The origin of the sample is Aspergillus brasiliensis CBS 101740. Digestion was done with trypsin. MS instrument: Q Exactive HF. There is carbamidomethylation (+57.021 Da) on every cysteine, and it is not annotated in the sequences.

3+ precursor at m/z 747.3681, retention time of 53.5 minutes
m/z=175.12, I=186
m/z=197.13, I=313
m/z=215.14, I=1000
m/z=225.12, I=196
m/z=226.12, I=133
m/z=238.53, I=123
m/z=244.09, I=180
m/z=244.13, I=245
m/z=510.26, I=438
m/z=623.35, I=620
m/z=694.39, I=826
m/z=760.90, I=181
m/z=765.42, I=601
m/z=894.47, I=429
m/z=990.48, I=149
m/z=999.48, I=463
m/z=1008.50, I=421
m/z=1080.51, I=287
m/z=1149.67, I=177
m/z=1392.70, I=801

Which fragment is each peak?
175.12	y1 +R
510.26	y4 +TSF
623.35	y5 +I
694.39	y6 +A
765.42	y7 +A
894.47	y8 +E
1008.50	y9 +N
1392.70	y13
760.90	y14²⁺ +K
999.48	y19²⁺
225.12	b2-H2O
215.14	a2
244.09	int NE
244.13	int DK

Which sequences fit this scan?
EIGSSMDKPSSINEAAITSFR
Conf.: 0.99

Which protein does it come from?
Phosphatidylserine decarboxylase (ASPBRDRAFT_49221, A0A1L9U396), residues 115 to 135.

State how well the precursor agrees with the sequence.
Taking 747.3670 as the calculated m/z, the error equals +1.5 ppm.

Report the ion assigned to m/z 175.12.
m/z 175.12 corresponds to y1, i.e. the last residue (R), charge 1+.